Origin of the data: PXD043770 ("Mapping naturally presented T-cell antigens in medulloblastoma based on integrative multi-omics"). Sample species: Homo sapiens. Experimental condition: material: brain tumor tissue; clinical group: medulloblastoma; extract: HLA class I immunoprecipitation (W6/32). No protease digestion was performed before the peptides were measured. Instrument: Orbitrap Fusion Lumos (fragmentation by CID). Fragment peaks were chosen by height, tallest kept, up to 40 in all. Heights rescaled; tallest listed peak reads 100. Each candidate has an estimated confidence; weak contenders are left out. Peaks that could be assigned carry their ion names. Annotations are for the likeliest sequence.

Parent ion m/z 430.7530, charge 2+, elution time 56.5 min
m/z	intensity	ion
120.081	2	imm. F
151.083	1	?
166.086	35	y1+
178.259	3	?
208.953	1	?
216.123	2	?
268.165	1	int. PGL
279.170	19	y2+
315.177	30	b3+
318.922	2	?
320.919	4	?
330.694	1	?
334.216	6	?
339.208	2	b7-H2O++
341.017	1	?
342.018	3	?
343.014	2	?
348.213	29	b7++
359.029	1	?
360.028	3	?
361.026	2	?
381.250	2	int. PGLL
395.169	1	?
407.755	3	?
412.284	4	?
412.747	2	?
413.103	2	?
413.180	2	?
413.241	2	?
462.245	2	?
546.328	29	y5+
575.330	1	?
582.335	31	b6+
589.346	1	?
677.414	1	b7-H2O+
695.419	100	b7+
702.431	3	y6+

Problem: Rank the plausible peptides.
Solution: ASRPGLLF (confidence 0.99)

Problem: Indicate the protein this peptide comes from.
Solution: Platelet factor 4 (PF4, P02776), residues 9 to 16.